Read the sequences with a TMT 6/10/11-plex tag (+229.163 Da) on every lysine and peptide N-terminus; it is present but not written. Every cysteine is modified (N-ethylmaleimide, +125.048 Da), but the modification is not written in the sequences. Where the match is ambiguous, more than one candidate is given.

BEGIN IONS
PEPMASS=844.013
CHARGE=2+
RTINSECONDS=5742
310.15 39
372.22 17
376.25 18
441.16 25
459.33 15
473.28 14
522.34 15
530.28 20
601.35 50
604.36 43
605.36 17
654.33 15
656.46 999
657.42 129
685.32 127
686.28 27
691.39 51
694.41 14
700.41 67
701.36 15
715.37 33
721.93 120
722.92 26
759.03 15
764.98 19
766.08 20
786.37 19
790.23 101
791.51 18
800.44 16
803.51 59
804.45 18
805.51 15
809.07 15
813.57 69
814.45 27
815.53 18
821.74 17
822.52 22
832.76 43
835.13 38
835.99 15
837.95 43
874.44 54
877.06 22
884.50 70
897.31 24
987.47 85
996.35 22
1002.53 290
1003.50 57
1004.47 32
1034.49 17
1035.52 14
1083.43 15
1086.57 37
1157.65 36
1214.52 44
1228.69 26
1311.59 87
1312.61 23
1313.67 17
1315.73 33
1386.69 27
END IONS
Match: AASAAVLAPLGFTLR
Probability correct: 0.99
Competing matches: none in contention
Formula: C75[13C]4H132N19[15N]O20
Calculated mass: 1686.0031 Da
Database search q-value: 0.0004
Source protein: Dehydrodolichyl diphosphate synthase complex subunit Nus1 (Nus1, Q99LJ8)
Residues: 43-57
Protein's organism: Mus musculus
Residues whose order the peaks leave open: P9-R15
Labelled peaks: b3-H2O (441.16) | b4 (530.28) | b5 (601.35) | y14-H2O++ or y14-NH3++ (685.32) | b6 (700.41) | b6 13C (701.36) | y7 (803.51) | y7 13C (804.45) | b7 (813.57) | b7 13C (814.45) | precursor-H2O++ (835.13) | y8 (874.44) | b8 (884.50) | y9 (987.47) | y10 (1086.57) | y11 (1157.65) | y12 (1228.69) | y13 (1315.73) | y14 (1386.69)

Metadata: Sample origin: Mus musculus. Protease: trypsin. Instrument: LTQ Orbitrap Velos (fragmentation by CID). The fragment scans are low resolution (about ±0.5 m/z).